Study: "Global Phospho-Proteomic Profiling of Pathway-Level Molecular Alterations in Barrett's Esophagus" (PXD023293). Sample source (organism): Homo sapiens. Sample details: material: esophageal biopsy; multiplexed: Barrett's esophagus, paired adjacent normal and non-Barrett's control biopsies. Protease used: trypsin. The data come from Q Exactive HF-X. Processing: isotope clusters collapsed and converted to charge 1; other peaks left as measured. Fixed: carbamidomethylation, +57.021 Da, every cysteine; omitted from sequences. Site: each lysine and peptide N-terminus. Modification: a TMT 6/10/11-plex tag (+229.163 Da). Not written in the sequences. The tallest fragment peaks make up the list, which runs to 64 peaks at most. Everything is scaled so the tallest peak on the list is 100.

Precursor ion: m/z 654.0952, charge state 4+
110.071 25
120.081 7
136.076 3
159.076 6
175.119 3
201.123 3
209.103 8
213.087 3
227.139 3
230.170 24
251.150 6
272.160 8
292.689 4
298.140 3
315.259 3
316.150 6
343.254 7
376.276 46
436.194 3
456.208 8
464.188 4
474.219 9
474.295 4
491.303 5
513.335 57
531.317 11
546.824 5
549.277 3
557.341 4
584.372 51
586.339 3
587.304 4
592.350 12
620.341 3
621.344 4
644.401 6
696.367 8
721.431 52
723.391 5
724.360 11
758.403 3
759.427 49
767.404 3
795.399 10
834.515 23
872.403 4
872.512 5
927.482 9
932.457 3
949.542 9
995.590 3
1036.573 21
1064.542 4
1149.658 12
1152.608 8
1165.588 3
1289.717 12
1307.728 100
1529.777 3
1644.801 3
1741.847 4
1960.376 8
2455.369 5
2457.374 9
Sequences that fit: {"IMGLDLPDGGHLTHGFMTDK": "confident"}
Precursor error: +0.8 ppm | Cleavages seen: 15 of 19 | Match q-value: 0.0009 | Organism: Homo sapiens | Precursor neutral mass: 2612.352 Da | Order not fixed by the main ion series: G9-L12, G15-F16
What each peak is: {"b5": 759.43, "y1": 376.28, "imm. H": 110.07, "intact tag": 230.17, "y3": 592.35, "b3": 531.32, "y6": 927.48, "imm. F": 120.08, "b1": 343.25, "b4": 644.40, "y4": 723.39, "b6": 872.51, "y2": 491.30, "b2": 474.30, "y14": 1741.85, "internal-PDGGH": 464.19, "y7": 1064.54, "y8": 1165.59, "y12": 1529.78, "a1": 315.26, "y13": 1644.80}